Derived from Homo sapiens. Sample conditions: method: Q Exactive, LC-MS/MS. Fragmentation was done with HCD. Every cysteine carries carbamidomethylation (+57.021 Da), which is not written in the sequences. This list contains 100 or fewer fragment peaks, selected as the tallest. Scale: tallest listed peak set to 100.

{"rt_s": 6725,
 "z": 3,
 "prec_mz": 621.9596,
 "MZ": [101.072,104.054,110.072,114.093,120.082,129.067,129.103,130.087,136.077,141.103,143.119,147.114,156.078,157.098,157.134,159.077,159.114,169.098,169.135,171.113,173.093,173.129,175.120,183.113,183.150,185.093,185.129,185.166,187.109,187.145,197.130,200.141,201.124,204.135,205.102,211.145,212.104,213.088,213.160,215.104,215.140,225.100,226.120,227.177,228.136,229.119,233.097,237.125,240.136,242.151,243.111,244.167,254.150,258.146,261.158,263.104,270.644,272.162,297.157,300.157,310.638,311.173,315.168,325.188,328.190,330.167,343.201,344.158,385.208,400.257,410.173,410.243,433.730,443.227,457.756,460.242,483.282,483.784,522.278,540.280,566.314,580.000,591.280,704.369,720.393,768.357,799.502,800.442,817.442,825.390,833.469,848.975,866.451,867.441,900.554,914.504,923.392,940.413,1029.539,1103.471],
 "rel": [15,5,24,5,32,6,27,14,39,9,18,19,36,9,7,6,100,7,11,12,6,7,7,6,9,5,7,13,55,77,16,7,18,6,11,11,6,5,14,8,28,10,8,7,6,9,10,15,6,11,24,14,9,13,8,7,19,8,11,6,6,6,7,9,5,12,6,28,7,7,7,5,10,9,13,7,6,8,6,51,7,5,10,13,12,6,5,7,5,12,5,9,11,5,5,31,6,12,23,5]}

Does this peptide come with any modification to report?
No modifications to list.

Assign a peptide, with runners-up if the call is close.
SVAGLTMTYDGNNPVTSH
Chance of being right: 0.99

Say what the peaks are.
104.054 (imm M); 110.072 (imm H); 136.077 (imm Y); 156.078 (y1); 159.114 (a2); 169.098 (b2-H2O); 187.109 (b2); 225.100 (y2-H2O); 228.136 (int(VAG)); 240.136 (b3-H2O); 242.151 (int(AGL)); 243.111 (y2); 254.150 (int(GLT-H2O)); 258.146 (b3); 270.644 (y5^2+); 272.162 (int(GLT)); 297.157 (b4-H2O); 311.173 (int(NPV)); 315.168 (b4); 343.201 (int(AGLT)); 344.158 (y3); 385.208 (int(PVTS)); 410.243 (b5-H2O); 443.227 (y4); 540.280 (y5); 825.390 (y8); 923.392 (y9-NH3); 940.413 (y9); 1103.471 (y10)

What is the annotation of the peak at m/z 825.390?
The identity of the m/z 825.390 peak is y8: the last 8 residues (GNNPVTSH), charge 1+.

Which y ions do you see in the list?
y1, y2, y3, y4, y5, y8, y9 and y10.

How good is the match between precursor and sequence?
Theoretical m/z = 621.9562, thus error = +5.4 ppm.

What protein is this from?
Solute carrier organic anion transporter family member 1B1 (SLCO1B1, Q9Y6L6), residues 434 to 451.